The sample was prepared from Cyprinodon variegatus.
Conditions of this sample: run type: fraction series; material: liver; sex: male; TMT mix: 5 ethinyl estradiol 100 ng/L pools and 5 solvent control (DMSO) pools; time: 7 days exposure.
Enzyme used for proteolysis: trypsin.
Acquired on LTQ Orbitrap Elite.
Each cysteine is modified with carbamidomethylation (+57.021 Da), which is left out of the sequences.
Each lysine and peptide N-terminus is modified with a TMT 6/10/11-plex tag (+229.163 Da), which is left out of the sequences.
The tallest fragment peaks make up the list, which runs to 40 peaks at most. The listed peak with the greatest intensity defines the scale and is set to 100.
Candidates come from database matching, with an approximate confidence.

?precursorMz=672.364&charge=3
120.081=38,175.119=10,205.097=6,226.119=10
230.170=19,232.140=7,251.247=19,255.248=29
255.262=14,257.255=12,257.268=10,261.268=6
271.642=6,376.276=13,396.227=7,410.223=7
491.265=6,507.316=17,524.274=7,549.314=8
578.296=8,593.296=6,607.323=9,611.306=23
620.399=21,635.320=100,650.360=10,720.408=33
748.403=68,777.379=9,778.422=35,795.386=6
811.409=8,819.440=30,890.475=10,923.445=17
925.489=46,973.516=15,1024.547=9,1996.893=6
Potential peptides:
#1 SSSSGIAATVFGATGFLGR (secure, 99%)
Modified residues: only the fixed ones
Molecular formula: C86[13C]4H144N23[15N]O28
Monoisotopic mass: 2014.0686 Da
Explained intensity: 65%
Backbone bonds with an ion: 13 of 18
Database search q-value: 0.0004
Precursor neutral mass: 2014.070 Da
Fragment matches:
120.081  imm. F
175.119  y1
205.097  internal FG
230.170  tag ion
232.140  y2
491.265  b3
549.314  y5
578.296  b4
607.323  a5
635.320  b5
650.360  y6
720.408  a6
748.403  b6
778.422  y8
819.440  b7
890.475  b8
925.489  y9
973.516  b9-H2O
1024.547  y10